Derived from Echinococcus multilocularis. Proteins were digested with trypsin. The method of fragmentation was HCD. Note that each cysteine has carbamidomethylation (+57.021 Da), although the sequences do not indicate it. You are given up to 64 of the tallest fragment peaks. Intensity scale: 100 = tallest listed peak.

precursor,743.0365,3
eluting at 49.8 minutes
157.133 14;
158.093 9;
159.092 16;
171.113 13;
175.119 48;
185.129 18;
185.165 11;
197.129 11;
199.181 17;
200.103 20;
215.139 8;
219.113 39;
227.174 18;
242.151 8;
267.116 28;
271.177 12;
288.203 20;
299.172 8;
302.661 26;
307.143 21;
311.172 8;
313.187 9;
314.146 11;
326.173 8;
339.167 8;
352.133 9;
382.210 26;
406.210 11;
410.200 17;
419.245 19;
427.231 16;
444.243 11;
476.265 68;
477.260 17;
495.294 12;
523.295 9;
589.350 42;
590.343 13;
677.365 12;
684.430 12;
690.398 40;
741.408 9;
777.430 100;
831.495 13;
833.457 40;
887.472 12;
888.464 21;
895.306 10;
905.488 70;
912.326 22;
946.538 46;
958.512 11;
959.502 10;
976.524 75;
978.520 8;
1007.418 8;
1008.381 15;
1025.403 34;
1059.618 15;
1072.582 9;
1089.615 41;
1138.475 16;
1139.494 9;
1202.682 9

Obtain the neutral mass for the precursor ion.
Taking the proton mass 1.00728 off the m/z and then multiplying by 3 gives 2226.088 Da.

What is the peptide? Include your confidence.
YMGMNDEALILAQSTIGMIR, 99%

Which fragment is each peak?
157.133,internal-AL-CO
158.093,y1-NH3
171.113,internal-IG
175.119,y1
185.129,internal-AL
197.129,internal-TI-H2O
199.181,internal-LI-CO
200.103,internal-AQ
215.139,internal-TI
227.174,internal-LI
267.116,a2
271.177,y2-NH3
288.203,y2
313.187,internal-LAQ
352.133,b3
419.245,y3
444.243,y8-H2O²⁺
476.265,y4
589.350,y5
690.398,y6
777.430,y7
887.472,y8-H2O
888.464,y8-NH3
895.306,b8-NH3
905.488,y8
912.326,b8
958.512,y9-H2O
959.502,y9-NH3
976.524,y9
1008.381,b9-NH3
1025.403,b9
1072.582,y10-NH3
1089.615,y10

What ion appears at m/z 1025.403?
m/z 1025.403 is due to b9, that is, the first 9 residues (YMGMNDEAL), charge 1+.

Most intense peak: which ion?
m/z 777.430 is y7: the last 7 residues (STIGMIR), charge 1+.

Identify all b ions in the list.
b3, b8 and b9.